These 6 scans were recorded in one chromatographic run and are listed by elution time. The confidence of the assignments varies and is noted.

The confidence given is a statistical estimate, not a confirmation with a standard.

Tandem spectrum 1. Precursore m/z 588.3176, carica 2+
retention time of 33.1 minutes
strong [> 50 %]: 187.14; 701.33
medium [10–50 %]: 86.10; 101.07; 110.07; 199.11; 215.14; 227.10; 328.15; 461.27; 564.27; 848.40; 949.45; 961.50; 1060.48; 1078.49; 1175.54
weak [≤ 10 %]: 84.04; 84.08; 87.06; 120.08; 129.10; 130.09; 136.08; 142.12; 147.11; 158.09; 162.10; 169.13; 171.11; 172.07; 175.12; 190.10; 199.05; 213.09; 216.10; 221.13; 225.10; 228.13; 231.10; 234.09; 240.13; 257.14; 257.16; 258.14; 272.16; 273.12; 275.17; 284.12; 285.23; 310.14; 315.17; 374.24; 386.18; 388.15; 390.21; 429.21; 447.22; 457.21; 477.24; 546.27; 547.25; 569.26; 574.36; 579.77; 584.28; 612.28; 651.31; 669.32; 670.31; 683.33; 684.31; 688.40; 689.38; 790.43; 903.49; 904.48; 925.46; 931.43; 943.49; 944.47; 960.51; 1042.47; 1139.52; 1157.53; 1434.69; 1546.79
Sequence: TLGNTN(deam)LSVQK
Estimated confidence: confident, 98%
Peaks accounted for:
187.14  a2
961.50  y9
86.10  imm(L/I)
215.14  b2
461.27  y4
101.07  imm(Q)
574.36  y5
944.47  y9-NH3
258.14  y2-NH3
275.17  y2
790.43  y7
129.10  y1-H2O
257.16  y2-H2O
689.38  y6
374.24  y3
147.11  y1
84.08  imm(K-NH3)
84.04  imm(Q-NH3)
904.48  y8
943.49  y9-H2O
272.16  b3
130.09  y1-NH3
273.12  internal-GNT
388.15  internal-GNTN(deam)
87.06  imm(N)
315.17  internal-SVQ

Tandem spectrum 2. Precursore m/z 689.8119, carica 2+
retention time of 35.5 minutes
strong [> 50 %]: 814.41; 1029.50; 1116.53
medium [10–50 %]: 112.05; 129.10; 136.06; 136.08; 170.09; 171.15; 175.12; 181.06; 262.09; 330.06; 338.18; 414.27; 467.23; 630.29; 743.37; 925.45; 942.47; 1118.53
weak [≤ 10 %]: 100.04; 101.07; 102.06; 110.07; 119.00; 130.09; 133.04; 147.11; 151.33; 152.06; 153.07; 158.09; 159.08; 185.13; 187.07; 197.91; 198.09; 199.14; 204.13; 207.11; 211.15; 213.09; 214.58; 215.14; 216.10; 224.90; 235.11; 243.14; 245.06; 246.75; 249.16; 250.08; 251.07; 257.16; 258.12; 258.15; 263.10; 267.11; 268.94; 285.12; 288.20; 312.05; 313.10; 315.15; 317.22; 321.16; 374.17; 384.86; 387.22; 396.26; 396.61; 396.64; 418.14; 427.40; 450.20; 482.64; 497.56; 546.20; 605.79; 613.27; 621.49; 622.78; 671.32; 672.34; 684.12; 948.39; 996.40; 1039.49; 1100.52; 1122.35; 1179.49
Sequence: NM(ox)SSQALYEYR selected as M+1
Estimated confidence: confident, 99%
Peaks accounted for:
1116.53  y9
814.41  y6
1029.50  y8
743.37  y5
630.29  y4
338.18  y2
262.09  b2
175.12  y1
925.45  y7-NH3
942.47  y7
136.08  imm(Y)
467.23  y3
198.09  b2-CH4SO
245.06  b2-NH3
613.27  y4-NH3
418.14  b4-H2O
321.16  y2-NH3
374.17  internal-SSQA
285.12  b3-CH4SO
546.20  b5-H2O
158.09  y1-NH3
450.20  y3-NH3
101.07  imm(Q)
216.10  internal-SQ
185.13  internal-AL
102.06  imm(E)

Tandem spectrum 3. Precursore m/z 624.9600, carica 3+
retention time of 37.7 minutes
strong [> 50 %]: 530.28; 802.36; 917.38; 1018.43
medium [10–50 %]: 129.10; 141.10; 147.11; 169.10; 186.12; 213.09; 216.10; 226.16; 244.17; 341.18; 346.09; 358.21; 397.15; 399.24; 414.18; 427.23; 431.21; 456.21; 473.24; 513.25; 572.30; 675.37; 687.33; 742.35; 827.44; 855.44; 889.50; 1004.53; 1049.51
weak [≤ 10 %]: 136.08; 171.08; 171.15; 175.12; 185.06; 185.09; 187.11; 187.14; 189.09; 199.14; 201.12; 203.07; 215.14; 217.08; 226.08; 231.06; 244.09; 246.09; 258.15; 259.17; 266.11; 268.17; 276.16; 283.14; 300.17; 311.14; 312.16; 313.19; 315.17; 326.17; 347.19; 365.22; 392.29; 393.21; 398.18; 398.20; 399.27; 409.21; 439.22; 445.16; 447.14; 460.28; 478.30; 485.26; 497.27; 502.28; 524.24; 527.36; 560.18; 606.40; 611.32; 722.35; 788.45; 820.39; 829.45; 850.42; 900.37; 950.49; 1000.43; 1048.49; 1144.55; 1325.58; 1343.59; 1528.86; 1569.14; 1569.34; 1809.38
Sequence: MNK(cam)VPDLTDDDVDNPK
Estimated confidence: likely, 65%
Alternative assignments: (cam)-MNKVPDLTDDDVDNPK, unlikely, 10%
Peaks accounted for, taking the likeliest candidate:
917.38  y8
530.28  b4
802.36  y7
1018.43  y9
244.17  y2
687.33  y6
742.35  b6
129.10  y1-H2O
572.30  y5
473.24  y4
513.25  b4-NH3
358.21  y3
213.09  internal-PD
431.21  b3
399.24  internal-NK(cam)V
341.18  y3-NH3
414.18  b3-NH3
827.44  a7
855.44  b7
346.09  internal-DDD
226.16  y2-H2O
147.11  y1
456.21  y4-NH3
502.28  a4
326.17  internal-PDL
217.08  internal-TD
231.06  internal-DD
445.16  internal-DDDV
300.17  internal-NK(cam)
189.09  internal-TD-CO
1343.59  y12
1000.43  y9-H2O
246.09  b2
1325.58  y12-H2O
203.07  internal-DD-CO
187.14  internal-LT-CO
215.14  internal-LT
497.27  internal-K(cam)VPD
185.09  internal-PD-CO
312.16  internal-VPD
447.14  internal-TDDD

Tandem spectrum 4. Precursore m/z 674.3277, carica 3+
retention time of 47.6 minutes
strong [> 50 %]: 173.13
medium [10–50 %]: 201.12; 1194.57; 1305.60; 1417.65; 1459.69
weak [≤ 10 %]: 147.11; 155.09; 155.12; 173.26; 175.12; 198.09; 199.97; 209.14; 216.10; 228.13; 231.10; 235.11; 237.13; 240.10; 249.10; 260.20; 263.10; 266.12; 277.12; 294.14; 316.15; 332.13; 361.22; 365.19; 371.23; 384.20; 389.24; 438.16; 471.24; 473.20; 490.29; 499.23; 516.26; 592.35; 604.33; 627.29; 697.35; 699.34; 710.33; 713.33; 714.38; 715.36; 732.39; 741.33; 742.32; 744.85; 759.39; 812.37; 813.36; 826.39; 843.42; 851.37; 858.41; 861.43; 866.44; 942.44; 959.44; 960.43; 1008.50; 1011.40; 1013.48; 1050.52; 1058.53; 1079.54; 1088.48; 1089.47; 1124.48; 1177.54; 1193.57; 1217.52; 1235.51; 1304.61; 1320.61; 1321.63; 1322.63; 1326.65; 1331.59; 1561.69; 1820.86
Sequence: TVDFVHQN(deam)AFEQNTEIK
Estimated confidence: confident, 98%
Peaks accounted for:
173.13  a2
1417.65  b12
1459.69  y12
1194.57  y10
201.12  b2
1305.60  y11-NH3
1008.50  y8
260.20  y2
1079.54  y9
861.43  y7
1820.86  y15
499.23  internal-DFVH
1322.63  y11
732.39  y6
147.11  y1
235.11  internal-DF-CO
263.10  internal-DF
604.33  y5
266.12  internal-HQ
715.36  y6-NH3
490.29  y4
237.13  y4-NH3^2
316.15  b3
1304.61  y11-H2O
371.23  y3-H2O
384.20  internal-FVH
216.10  internal-NT
1177.54  y10-NH3
843.42  y7-H2O
473.20  internal-EQNT
231.10  internal-TE
198.09  internal-NT-H2O
1013.48  b9
714.38  y6-H2O
699.34  b6
389.24  y3
942.44  b8
277.12  internal-FE
365.19  internal-VHQ

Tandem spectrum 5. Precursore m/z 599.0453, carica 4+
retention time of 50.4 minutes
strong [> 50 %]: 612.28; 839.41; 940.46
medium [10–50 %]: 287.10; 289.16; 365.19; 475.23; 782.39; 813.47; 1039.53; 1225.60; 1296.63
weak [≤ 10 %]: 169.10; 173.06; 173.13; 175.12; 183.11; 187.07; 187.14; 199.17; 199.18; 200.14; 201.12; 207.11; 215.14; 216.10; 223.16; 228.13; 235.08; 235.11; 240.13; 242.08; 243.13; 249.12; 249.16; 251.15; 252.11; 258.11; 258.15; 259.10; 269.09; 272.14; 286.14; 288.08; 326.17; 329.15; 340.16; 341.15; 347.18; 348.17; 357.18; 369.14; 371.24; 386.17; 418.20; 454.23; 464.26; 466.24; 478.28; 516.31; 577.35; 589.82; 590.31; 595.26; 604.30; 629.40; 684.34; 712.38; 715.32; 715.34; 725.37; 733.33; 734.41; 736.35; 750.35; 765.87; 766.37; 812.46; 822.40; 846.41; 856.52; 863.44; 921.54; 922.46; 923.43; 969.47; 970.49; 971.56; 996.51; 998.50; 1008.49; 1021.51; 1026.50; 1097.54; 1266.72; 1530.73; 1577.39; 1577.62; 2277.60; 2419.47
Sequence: N(deam)GNVINHLYAAGEVTGGIHGENR
Estimated confidence: probable, 95%
Peaks accounted for:
940.46  y9
839.41  y8
612.28  y5
1039.53  y10
475.23  y4
1296.63  y13
782.39  y7
287.10  b3
365.19  internal-INH
1225.60  b12
289.16  y2
863.44  b8
200.14  internal-IN-CO
201.12  internal-VT
258.11  internal-AGE
252.11  internal-NH
750.35  b7
187.07  internal-GE
175.12  y1
269.09  b3-H2O
846.41  b8-NH3
173.06  b2
386.17  b4
725.37  y6
347.18  y10^3
923.43  y9-NH3
998.50  a9
922.46  y9-H2O
733.33  b7-NH3
235.11  internal-YA
251.15  internal-HL
216.10  internal-TGG
173.13  internal-VT-CO
478.28  internal-INHL
1530.73  y15
207.11  internal-YA-CO
228.13  internal-IN
1026.50  b9
183.11  internal-VT-H2O
223.16  internal-HL-CO
765.87  y15^2
595.26  y5-NH3
357.18  internal-AGEV
1021.51  y10-H2O
258.15  internal-VTG
286.14  internal-GEV
1097.54  b10
329.15  internal-AAGE
684.34  y14^2
259.10  a3
464.26  internal-VINH
1008.49  b9-H2O
369.14  b4-NH3
240.13  internal-VTG-H2O
604.30  b12-H2O^2
272.14  y2-NH3
418.20  y3

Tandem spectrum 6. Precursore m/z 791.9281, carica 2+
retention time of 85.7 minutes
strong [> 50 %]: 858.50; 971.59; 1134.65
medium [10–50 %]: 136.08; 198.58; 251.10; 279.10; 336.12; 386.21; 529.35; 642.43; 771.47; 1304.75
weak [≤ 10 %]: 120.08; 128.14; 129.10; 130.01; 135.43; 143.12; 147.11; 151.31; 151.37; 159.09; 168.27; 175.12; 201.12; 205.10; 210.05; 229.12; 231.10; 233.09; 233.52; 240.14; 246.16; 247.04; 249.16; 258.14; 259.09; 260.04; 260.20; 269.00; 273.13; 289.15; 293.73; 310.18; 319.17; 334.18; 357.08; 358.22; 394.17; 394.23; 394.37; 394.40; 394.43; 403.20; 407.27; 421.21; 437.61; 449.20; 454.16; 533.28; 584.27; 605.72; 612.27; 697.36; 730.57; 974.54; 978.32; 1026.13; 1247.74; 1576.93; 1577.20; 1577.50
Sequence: N(deam)YGLYISELGLLAR
Estimated confidence: confident, 98%
Peaks accounted for:
1134.65  y10
858.50  y8
971.59  y9
336.12  b3
251.10  a2
136.08  imm(Y)
1304.75  y12
642.43  y6
771.47  y7
279.10  b2
529.35  y5
421.21  a4
175.12  y1
449.20  b4
334.18  internal-YGL
1247.74  y11
584.27  a5
246.16  y2
612.27  b5
201.12  internal-IS

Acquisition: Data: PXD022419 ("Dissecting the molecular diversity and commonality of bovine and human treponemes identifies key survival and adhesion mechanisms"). Cell pellets lysed in SDS/DTT with heating and sonication, FASP digestion with trypsin, desalted; nanoLC on a 50 cm C18 column with a 90 min gradient; Q Exactive data-dependent top-10 HCD. The digestion used trypsin. Analysis was carried out on Q Exactive.